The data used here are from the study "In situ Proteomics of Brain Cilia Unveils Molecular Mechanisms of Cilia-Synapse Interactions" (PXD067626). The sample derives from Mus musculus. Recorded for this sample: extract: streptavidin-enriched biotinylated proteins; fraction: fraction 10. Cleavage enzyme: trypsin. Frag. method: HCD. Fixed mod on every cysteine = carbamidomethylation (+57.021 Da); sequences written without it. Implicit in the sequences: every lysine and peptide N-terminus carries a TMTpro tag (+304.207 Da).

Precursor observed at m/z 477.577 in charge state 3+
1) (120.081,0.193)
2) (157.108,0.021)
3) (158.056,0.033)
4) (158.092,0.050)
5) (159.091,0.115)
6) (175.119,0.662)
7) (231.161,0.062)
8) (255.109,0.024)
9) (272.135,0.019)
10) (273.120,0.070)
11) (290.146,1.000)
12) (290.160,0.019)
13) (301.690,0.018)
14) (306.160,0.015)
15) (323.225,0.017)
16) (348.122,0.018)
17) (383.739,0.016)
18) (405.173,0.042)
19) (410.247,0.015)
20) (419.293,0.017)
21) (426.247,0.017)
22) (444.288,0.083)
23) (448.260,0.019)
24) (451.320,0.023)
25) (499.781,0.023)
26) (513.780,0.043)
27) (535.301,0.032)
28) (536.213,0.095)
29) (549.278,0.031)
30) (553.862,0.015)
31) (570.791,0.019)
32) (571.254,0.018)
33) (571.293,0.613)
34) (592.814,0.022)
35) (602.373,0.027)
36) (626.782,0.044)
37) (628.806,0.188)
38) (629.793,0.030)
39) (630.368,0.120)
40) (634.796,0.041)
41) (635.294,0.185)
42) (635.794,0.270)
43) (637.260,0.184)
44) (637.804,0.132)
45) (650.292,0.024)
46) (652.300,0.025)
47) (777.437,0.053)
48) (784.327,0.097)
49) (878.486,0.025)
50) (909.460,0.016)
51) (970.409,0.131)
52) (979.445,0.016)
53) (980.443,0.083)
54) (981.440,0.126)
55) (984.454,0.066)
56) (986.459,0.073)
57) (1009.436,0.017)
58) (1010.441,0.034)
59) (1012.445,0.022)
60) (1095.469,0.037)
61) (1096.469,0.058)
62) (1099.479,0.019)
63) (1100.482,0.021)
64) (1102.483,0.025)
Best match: RWFTMDDR
Confidence: high, 99%
Other contenders: none in contention
PTMs: only the fixed ones
Matched intensity: 67%
Bonds covered: 7 of 7
Protein: ArfGAP with dual PH domains 1 (Adap1, E9PY16)
Organism: Mus musculus
Peak identities: {"y2": 290.146, "y1": 175.119, "b6(2+)": 571.293, "imm. F": 120.081, "b7(2+)": 628.806, "y5": 637.260, "y7": 970.409, "b2-17": 630.368, "imm. W": 159.091, "y6": 784.327, "y4": 536.213, "y2-17": 273.120, "b1(2+)": 231.161, "b3-17": 777.437, "y1-17": 158.092, "b5(2+)": 513.780, "y3": 405.173, "b4-17": 878.486, "y1-18": 157.108, "y2-18": 272.135, "b4(2+)": 448.260, "internal TMD": 348.122}